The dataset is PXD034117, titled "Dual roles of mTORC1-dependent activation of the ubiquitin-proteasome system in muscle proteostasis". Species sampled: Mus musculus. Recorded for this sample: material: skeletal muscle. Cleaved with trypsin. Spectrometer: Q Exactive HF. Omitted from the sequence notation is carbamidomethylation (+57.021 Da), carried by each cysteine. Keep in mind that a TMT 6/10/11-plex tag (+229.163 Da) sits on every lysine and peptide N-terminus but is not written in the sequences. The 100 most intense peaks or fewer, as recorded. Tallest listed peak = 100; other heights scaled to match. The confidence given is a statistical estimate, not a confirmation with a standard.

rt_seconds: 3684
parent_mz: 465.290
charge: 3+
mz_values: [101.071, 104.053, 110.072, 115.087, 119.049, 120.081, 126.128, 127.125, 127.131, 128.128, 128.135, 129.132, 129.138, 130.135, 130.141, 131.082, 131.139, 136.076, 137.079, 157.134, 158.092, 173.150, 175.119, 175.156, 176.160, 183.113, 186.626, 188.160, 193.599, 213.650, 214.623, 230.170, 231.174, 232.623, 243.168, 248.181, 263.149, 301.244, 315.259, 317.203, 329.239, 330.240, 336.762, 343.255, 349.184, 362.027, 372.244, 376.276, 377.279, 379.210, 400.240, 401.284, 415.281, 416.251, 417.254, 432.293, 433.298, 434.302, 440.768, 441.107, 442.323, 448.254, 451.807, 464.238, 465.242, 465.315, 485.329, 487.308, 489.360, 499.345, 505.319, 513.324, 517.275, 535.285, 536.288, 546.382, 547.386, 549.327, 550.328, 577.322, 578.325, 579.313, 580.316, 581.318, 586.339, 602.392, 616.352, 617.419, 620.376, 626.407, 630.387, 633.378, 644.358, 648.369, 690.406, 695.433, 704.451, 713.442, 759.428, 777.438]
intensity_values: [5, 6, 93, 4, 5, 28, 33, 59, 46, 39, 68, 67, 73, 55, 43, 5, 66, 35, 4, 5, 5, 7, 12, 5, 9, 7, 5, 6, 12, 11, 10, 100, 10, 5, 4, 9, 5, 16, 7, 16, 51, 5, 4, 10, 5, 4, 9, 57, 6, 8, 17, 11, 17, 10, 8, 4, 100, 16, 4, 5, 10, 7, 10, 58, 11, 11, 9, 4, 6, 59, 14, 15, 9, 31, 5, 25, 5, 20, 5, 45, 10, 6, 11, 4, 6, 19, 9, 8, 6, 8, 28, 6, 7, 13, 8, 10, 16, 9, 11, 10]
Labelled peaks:
mz,ion
104.053,immonium M
126.128,tag reporter
127.125,tag reporter
127.131,tag reporter
128.128,tag reporter
128.135,tag reporter
129.132,tag reporter
129.138,tag reporter
130.135,tag reporter
130.141,tag reporter
131.139,tag reporter
230.170,tag ion
231.174,tag ion isotope
317.203,b1
376.276,y1
377.279,y1 isotope
400.240,b2-CH4SO
433.298,y2
434.302,y2 isotope
513.324,b3-CH4SO
546.382,y3
547.386,y3 isotope
549.327,a3
550.328,a3 isotope
577.322,b3
578.325,b3 isotope
617.419,y4
626.407,b4-CH4SO
690.406,b4
704.451,y5
713.442,b5-CH4SO
759.428,b5-H2O
777.438,b5
Putative peptide: SM(+15.99)LLSAIGK
Confidence: 0.99
Modifications: oxidation on M2
Formula: C56[13C]8H114N12[15N]2O17S
Calculated monoisotopic mass: 1392.8416 Da
Share of listed intensity explained: 56%
Bonds covered: 7 of 8
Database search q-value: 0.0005
Precursor neutral mass: 1392.848 Da